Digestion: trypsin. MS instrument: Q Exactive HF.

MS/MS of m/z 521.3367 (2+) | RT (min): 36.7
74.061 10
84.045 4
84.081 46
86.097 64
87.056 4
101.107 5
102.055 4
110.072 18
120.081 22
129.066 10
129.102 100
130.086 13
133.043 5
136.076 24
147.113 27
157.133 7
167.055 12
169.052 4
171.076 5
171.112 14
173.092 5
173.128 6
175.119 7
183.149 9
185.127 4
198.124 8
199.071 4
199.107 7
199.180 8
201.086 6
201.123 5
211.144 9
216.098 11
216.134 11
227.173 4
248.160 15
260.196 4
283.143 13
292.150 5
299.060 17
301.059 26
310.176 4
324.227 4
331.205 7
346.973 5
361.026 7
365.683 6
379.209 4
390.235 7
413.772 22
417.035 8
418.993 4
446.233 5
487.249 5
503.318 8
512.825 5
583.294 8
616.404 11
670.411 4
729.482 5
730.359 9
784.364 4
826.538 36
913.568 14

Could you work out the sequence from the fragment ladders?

The precursor at m/z 521.3367, charge 2+, has a neutral mass of 1040.659 Da.

y ladder, starting at 19.018 for water plus a proton, read from the C-terminus:
y1 147.113: +128.095 = K
y? 390.235: +243.122 = a gap (could be D + K, or R + S, in either order)
y? 503.318: +113.083 = L/I
y? 616.404: +113.086 = L/I
y? 729.482: +113.078 = L/I
y? 826.538: +97.056 = P
y? 913.568: +87.030 = S
Last y ion to MH+: 128.10 = K

Together the steps give KSPLLL[243.122]K, with each open stretch written as its mass. L is written for L/I.

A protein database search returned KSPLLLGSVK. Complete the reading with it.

243.122 Da is GSV, whose residues add up to 243.122.
The whole peptide comes to 1040.659 Da, against 1040.659 measured.

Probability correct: 0.99
Identified fragments:
147.113  y(1)
390.235  y(4)
503.318  y(5)
616.404  y(6)
729.482  y(7)
826.538  y(8)
413.772  y(8)^2
913.568  y(9)
216.134  b(2)
129.102  y(1)-H2O
130.086  y(1)-NH3
198.124  b(2)-H2O
199.107  b(2)-NH3
101.107  a(1)
512.825  precursor-NH3^2
324.227  internal-PLL
84.081  K-NH3 immonium
86.097  L/I immonium